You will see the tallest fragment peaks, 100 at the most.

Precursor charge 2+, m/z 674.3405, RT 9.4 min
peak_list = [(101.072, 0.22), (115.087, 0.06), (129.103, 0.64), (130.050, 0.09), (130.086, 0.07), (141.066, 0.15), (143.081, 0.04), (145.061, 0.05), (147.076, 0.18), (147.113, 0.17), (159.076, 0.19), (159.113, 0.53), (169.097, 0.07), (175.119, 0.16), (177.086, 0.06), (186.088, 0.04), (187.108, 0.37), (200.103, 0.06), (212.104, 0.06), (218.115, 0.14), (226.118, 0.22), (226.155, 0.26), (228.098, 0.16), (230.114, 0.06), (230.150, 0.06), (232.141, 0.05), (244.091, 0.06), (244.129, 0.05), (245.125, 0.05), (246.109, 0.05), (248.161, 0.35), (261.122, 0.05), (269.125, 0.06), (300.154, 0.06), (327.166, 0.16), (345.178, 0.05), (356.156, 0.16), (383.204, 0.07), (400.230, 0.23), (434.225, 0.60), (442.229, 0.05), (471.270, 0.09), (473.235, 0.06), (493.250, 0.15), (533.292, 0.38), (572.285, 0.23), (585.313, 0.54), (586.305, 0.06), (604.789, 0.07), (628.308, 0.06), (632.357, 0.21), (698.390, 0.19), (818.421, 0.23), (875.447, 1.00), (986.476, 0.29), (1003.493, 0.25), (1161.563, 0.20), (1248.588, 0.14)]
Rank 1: VSGTQGGEVVGETK [99%]
Formula: C55H94N16O23 | Monoisotopic mass: 1346.6678 Da | Bond coverage: 11 of 13 | From protein: Macroglobulin domain-containing protein (MXAN_0812, Q1DE48) | Position in protein: 704-717 | Organism: Myxococcus xanthus | Order not shown by the fragments: G7-E8, G11-E12
Assignments: y1 = 147.113 | y2 = 248.161 | y4 = 434.225 | y5 = 533.292 | y6 = 632.357 | y8 = 818.421 | y9 = 875.447 | y10 = 1003.493 | y12 = 1161.563 | y13 = 1248.588 | b2 = 187.108 | b3 = 244.129 | b4 = 345.178 | b5 = 473.235 | y1-H2O = 129.103 | y1-NH3 = 130.086 | y2-H2O = 230.150 | y10-NH3 = 986.476 | y10-H2O 2+ = 493.250 | y12-H2O 2+ = 572.285 | b2-H2O = 169.097 | b3-H2O = 226.118 | b4-H2O = 327.166 | a2 = 159.113 | int(GT-H2O) = 141.066 | int(SG) = 145.061 | int(GT) = 159.076 | int(QG) = 186.088 | int(TQ-H2O) = 212.104 | int(SGT-H2O) = 228.098 | int(TQ) = 230.114 | int(GGE) = 244.091 | int(SGT) = 246.109 | imm. Q = 101.072

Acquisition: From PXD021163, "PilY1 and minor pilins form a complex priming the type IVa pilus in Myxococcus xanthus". The biological source of the sample is Myxococcus xanthus DK 1622. Sample details: strain: DK1622 derivative. The peptides result from digestion with trypsin. For these measurements the instrument was Q Exactive.